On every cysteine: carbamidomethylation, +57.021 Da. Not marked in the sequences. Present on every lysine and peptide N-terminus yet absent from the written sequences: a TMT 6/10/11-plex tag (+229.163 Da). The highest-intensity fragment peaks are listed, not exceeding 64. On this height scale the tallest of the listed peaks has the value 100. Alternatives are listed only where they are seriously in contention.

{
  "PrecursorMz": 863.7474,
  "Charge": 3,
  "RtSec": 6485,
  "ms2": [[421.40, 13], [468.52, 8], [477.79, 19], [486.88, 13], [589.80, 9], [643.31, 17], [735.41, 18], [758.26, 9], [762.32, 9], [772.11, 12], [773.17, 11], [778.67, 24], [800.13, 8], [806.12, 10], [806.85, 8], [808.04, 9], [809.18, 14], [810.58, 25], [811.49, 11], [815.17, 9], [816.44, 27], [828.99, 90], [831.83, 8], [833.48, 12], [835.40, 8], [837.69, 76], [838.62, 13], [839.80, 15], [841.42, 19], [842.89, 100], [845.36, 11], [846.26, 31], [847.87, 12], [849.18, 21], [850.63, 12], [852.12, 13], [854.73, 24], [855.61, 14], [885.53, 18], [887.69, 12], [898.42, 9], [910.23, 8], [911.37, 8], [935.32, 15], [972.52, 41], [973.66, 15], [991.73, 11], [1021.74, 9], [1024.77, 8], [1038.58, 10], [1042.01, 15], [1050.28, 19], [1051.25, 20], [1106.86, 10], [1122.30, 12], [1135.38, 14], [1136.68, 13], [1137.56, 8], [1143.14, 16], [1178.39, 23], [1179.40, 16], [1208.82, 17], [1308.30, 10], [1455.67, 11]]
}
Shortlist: {"SPGTWTIYFEGADYESHLMR": "probable, 90%"}
Calculated monoisotopic mass: 2588.2209 Da | Mass error: -0.2 ppm | Share of listed intensity explained: 21% | Taxon: Mus musculus
Marked peaks:
643.31	y5
772.11	y6
935.32	y7
468.52	y7++
1050.28	y8
1178.39	y10
589.80	y10++
809.18	y13++
758.26	b5
972.52	b7
1135.38	b8
841.42	b6-H2O
973.66	b7 13C
1179.40	y10 13C

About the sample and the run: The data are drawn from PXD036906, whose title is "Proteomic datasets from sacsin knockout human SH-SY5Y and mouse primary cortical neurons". Source organism: Mus musculus. The peptides come from proteins digested with trypsin. Precursor fragmentation: CID. Fragment masses are of low resolution, good to about 0.5 m/z.